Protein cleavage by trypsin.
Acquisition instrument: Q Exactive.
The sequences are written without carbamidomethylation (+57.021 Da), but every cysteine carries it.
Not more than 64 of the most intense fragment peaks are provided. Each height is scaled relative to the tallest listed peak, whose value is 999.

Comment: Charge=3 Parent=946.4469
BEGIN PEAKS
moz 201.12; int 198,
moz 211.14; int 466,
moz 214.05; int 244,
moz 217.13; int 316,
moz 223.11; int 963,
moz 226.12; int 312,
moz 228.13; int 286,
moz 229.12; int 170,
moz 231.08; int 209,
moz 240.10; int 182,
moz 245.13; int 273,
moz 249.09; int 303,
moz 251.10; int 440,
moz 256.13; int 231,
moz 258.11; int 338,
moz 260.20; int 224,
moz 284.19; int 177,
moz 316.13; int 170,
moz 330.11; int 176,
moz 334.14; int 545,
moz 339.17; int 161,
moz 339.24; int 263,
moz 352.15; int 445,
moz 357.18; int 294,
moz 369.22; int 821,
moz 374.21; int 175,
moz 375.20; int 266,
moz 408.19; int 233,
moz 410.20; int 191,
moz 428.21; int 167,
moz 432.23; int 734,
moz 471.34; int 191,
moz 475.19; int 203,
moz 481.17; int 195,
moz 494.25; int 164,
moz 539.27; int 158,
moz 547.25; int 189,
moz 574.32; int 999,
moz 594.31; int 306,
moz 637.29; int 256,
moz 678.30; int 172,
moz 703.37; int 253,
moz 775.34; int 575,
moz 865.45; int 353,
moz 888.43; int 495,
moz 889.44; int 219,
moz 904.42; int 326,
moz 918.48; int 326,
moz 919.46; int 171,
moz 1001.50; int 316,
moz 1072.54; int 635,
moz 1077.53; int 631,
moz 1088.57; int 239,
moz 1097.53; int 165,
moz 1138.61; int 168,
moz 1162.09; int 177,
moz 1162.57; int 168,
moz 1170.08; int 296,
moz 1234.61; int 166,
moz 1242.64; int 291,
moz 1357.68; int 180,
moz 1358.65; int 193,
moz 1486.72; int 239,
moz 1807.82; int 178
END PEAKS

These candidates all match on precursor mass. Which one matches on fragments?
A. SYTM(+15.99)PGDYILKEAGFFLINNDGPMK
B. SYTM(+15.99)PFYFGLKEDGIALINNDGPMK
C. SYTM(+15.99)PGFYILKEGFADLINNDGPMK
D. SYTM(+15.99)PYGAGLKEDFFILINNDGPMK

Chosen: B (SYTM(+15.99)PFYFGLKEDGIALINNDGPMK).

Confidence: 0.90
Interpreted peaks:
| m/z | ion |
|---|---|
| 223.11 | a2 |
| 251.10 | b2 |
| 334.14 | b3-18 |
| 352.15 | b3 |
| 357.18 | internal DGIA |
| 375.20 | y3 |
| 408.19 | internal PFY |
| 432.23 | y4 |
| 481.17 | b4-18 |
| 547.25 | y5 |
| 775.34 | y7 |
| 888.43 | y8 |
| 1001.50 | y9 |
| 1072.54 | y10 |
| 1170.08 | y21(2+) |
| 1234.61 | y22-18(2+) |
| 1242.64 | y12 |
| 1357.68 | y13 |
| 1486.72 | y14 |